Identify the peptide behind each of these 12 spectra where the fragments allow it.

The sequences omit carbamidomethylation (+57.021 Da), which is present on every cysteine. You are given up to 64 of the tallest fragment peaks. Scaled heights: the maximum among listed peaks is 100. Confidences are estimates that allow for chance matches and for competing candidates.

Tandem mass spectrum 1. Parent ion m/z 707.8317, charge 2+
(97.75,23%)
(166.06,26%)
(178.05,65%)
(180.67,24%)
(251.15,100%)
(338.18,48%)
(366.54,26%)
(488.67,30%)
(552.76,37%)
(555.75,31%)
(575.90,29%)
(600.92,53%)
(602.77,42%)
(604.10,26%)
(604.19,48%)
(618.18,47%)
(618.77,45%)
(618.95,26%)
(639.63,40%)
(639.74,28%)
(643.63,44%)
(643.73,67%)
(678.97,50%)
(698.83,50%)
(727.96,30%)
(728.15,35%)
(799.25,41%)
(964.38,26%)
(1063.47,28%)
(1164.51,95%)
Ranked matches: {"IHTVQESDENSR": 0.90}
Modified residues: none | Monoisotopic mass: 1413.6484 Da | Share of listed intensity explained: 28%
Peak annotations:
ion	m/z
b2	251.15
internal-HTV	338.18
prec-H2O++	698.83
y8	964.38
y9	1063.47
y10	1164.51

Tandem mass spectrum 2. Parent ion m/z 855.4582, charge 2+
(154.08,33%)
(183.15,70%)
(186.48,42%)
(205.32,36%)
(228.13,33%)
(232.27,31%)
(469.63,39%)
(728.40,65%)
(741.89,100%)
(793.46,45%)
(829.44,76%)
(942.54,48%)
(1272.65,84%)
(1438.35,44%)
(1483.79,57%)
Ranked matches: {"AGVPLSDGAITPDDILR": 0.90}
Modified residues: none | Monoisotopic mass: 1708.8996 Da | Share of listed intensity explained: 51%
Peak annotations:
ion	m/z
b3	228.13
y6	728.40
y14++	741.89
y7	829.44
y8	942.54
y12	1272.65

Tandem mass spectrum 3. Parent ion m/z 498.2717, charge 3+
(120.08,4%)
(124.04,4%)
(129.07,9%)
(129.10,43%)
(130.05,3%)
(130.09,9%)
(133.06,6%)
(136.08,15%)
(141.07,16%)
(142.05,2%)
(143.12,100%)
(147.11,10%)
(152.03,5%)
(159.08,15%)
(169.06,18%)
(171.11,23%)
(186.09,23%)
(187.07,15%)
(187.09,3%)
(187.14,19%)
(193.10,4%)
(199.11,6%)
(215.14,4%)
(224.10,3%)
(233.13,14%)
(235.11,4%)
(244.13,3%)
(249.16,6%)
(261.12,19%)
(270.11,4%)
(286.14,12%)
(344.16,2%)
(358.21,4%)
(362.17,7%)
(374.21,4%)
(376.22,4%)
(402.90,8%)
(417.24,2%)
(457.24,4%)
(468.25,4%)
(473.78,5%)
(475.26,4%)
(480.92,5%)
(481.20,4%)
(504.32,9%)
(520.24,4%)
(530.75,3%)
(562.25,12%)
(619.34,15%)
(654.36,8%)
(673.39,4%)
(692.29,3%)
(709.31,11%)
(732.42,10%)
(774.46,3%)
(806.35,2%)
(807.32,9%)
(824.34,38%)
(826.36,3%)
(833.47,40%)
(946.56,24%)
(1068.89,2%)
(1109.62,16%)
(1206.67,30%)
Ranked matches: {"GQTPYITIDKQTK": 0.99}
Modified residues: none | Monoisotopic mass: 1491.7933 Da | Share of listed intensity explained: 43%
Peak annotations:
ion	m/z
y1-H2O	129.10
y1-NH3	130.09
Y immonium	136.08
y1	147.11
b2-NH3	169.06
b2	186.09
b3-NH3	270.11
internal-TPY-H2O	344.16
y3-H2O	358.21
internal-TPY	362.17
internal-PYI	374.21
y3	376.22
y10+++	402.90
y7++	417.24
y8++	473.78
internal-TPYI	475.26
y4	504.32
y5	619.34
y11++	654.36
y6	732.42
y7	833.47
y8	946.56
y9	1109.62
y10	1206.67

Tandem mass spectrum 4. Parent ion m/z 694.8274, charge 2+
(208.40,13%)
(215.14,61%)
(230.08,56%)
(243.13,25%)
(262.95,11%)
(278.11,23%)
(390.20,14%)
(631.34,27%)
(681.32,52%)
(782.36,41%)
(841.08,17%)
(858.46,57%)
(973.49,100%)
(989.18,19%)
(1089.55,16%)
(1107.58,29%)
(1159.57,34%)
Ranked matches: {"DNWDGGIQLENK": 0.90}
Modified residues: none | Monoisotopic mass: 1387.6368 Da | Share of listed intensity explained: 63%
Peak annotations:
ion	m/z
internal-LE-CO	215.14
b2	230.08
internal-LE	243.13
y3	390.20
y5	631.34
y8	858.46
y9	973.49
y10	1159.57

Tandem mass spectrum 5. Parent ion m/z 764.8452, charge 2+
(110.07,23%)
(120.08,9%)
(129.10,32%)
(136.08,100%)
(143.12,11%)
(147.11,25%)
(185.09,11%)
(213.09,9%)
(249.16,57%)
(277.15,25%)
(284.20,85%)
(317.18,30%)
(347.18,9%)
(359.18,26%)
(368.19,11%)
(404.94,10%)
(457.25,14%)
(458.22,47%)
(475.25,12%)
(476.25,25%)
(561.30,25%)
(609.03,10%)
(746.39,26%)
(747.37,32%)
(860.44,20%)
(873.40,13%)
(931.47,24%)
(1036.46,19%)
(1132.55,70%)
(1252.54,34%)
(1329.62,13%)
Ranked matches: {"LYTDYETGEFYK": 0.90}
Modified residues: none | Monoisotopic mass: 1527.6769 Da | Share of listed intensity explained: 38%
Peak annotations:
ion	m/z
F immonium	120.08
y1-H2O	129.10
Y immonium	136.08
y1	147.11
a2	249.16
b2	277.15
y3	457.25
y7	873.40
y8	1036.46
y10	1252.54

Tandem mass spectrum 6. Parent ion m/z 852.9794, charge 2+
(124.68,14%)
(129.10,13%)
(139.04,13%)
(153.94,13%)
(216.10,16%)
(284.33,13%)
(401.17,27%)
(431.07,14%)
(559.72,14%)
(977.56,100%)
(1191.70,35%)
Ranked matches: {"GSQQLTLPAYSVTVLK": 0.60, "another sequence or form": 0.40}
Peak annotations:
ion	m/z
y1-H2O	129.10
internal-SQ	216.10
b4	401.17
y9	977.56
y11	1191.70

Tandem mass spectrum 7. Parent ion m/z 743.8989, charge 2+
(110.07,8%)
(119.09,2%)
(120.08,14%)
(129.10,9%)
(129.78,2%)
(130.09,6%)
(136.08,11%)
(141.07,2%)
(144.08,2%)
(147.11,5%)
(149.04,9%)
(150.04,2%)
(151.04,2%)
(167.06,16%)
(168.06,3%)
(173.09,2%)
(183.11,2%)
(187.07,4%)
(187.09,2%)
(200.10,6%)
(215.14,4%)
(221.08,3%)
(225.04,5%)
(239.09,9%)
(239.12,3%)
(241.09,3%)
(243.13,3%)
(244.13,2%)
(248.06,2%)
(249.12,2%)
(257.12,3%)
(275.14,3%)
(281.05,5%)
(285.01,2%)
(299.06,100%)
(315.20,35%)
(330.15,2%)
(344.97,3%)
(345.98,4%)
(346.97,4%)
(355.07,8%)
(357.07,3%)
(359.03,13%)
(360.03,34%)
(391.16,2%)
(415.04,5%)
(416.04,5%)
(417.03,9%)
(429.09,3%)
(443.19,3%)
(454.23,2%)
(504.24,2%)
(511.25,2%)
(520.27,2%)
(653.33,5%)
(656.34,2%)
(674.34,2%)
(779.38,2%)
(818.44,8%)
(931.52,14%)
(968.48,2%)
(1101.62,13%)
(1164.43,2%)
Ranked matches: {"ADAQGILNFEIPAK": 0.99}
Modified residues: none | Monoisotopic mass: 1485.7827 Da | Share of listed intensity explained: 26%
Peak annotations:
ion	m/z
F immonium	120.08
y1-H2O	129.10
y1-NH3	130.09
y1	147.11
b2	187.07
internal-AQG	257.12
y3	315.20
internal-NFE	391.16
b5	443.19
internal-LNFE	504.24
y7	818.44
y8	931.52
y10	1101.62

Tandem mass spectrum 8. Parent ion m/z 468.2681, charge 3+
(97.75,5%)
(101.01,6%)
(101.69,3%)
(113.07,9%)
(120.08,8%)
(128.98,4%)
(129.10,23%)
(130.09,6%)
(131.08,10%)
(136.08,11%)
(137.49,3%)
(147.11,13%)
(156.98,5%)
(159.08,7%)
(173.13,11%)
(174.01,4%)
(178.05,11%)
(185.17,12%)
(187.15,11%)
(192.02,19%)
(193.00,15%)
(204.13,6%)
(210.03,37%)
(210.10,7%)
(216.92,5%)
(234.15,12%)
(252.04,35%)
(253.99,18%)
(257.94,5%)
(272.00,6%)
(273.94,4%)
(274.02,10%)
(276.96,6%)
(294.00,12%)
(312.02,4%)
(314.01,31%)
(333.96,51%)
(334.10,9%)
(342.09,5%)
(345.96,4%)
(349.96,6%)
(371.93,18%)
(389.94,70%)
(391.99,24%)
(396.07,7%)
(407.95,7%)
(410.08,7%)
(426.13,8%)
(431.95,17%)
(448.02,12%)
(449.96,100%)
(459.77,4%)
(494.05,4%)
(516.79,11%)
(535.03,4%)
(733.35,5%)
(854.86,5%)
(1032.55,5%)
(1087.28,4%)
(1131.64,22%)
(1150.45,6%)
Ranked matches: {"GTIVNKENTLVSK": 0.90}
Modified residues: none | Monoisotopic mass: 1401.7827 Da | Share of listed intensity explained: 13%
Peak annotations:
ion	m/z
y1-H2O	129.10
y1-NH3	130.09
a2	131.08
y1	147.11
b2	159.08
y2	234.15
y8++	459.77
y9++	516.79
y10	1131.64

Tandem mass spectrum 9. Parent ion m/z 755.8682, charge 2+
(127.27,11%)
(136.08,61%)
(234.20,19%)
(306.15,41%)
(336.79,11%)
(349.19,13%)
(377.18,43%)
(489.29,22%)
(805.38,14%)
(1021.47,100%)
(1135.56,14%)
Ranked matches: {"AAYAISEGGSDWRK": 0.90}
Modified residues: none | Monoisotopic mass: 1509.7212 Da | Share of listed intensity explained: 80%
Peak annotations:
ion	m/z
Y immonium	136.08
b3	306.15
a4	349.19
b4	377.18
y3	489.29
y9	1021.47

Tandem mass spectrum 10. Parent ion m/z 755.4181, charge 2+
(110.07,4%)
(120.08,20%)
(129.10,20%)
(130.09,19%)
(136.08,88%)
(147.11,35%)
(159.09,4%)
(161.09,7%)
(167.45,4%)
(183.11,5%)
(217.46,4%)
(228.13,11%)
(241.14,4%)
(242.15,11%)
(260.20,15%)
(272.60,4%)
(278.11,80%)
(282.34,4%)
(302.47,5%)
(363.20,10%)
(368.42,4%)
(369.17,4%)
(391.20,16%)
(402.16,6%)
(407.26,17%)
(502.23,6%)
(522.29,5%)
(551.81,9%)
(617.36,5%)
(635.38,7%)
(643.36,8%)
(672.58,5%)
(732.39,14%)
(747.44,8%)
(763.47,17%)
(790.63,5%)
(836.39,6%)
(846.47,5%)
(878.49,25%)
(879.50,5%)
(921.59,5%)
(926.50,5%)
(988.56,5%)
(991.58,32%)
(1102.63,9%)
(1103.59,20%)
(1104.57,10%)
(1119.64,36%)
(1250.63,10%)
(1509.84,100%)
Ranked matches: {"GGYLQIDKLDFIK": 0.99}
Modified residues: none | Monoisotopic mass: 1508.8239 Da | Share of listed intensity explained: 65%
Peak annotations:
ion	m/z
F immonium	120.08
y1-H2O	129.10
y1-NH3	130.09
Y immonium	136.08
y1	147.11
internal-LQ	242.15
y2	260.20
b3	278.11
a4	363.20
b4	391.20
y3	407.26
b5-NH3	502.23
y4	522.29
y9-NH3++	551.81
y5-H2O	617.36
y5	635.38
y6	763.47
y7	878.49
y8	991.58
y9-NH3	1102.63
y9	1119.64
b11	1250.63

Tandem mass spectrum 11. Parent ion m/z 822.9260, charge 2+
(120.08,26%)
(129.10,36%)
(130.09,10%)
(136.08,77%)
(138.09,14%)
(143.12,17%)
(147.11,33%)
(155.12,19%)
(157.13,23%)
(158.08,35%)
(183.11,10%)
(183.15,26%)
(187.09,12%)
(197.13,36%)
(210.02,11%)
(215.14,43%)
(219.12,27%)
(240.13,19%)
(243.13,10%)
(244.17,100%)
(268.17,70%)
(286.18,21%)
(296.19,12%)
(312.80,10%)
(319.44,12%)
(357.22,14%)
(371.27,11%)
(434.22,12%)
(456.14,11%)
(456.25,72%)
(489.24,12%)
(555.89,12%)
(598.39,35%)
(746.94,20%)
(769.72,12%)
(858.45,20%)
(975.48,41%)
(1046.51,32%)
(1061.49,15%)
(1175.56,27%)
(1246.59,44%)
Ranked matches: {"LTAIAEAGYEAVPDPK": 0.99}
Modified residues: none | Monoisotopic mass: 1643.8407 Da | Share of listed intensity explained: 60%
Peak annotations:
ion	m/z
y1-H2O	129.10
y1-NH3	130.09
Y immonium	136.08
y1	147.11
b2-H2O	197.13
b2	215.14
y2	244.17
b3-H2O	268.17
b3	286.18
internal-TAIA	357.22
y4	456.25
y9	975.48
y10	1046.51
y11	1175.56
y12	1246.59

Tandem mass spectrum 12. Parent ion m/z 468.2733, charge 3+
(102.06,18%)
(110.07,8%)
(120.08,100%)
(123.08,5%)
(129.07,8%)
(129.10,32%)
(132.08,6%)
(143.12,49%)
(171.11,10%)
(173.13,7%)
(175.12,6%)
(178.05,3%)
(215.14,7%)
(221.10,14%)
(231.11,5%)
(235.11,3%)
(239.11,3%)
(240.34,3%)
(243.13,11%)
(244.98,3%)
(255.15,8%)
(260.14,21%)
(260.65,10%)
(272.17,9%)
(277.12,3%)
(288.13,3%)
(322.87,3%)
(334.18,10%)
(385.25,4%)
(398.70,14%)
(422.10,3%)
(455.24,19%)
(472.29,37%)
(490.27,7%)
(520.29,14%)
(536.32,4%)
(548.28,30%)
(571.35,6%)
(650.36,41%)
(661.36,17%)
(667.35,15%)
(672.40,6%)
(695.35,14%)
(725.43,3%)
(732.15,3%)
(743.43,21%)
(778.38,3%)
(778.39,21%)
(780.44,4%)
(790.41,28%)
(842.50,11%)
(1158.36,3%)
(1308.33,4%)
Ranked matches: {"QTAIYGLATVLPR": 0.90}
Modified residues: none | Monoisotopic mass: 1401.7980 Da | Share of listed intensity explained: 4%
Peak annotations:
ion	m/z
y1	175.12
y2-NH3	255.15
y2	272.17
y3	385.25

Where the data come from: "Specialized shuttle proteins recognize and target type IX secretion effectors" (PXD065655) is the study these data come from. The sample originates from Flavobacterium johnsoniae. Proteins were subjected to digestion with trypsin. Recorded on Q Exactive Plus. Processing: isotope clusters collapsed and converted to charge 1; other peaks left as measured.